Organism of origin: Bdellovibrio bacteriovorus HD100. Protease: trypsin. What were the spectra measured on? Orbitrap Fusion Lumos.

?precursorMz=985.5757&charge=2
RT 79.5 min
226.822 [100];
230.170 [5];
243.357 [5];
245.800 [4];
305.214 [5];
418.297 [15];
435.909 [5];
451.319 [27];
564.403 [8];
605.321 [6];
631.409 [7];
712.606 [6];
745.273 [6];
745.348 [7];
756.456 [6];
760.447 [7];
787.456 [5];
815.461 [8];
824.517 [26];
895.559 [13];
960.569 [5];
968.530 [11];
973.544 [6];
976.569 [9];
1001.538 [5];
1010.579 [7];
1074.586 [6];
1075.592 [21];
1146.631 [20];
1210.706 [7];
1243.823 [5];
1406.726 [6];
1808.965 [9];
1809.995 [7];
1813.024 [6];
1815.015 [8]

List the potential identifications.
(+304.21)-IGGVESLDAPYLK(+304.21) (very high, 99%)

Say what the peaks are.
451.319 [y1], 824.517 [y4], 1075.592 [b8], 1146.631 [b9], 418.297 [b1], 895.559 [y5], 976.569 [parent-H2O^2+], 564.403 [y2], 631.409 [b4], 1010.579 [y6], 1210.706 [y8], 760.447 [b5], 960.569 [b7], 305.214 [tag ion]

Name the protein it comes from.
Magnesium transporter MgtE (mgtE, Q6MK67), residues 249 to 261.

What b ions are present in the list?
b1, b4, b5, b7, b8 and b9.

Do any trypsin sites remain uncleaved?
No, none.

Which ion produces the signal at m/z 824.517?
Peak m/z 824.517 -> y4: the last 4 residues (PYLK), charge 1+.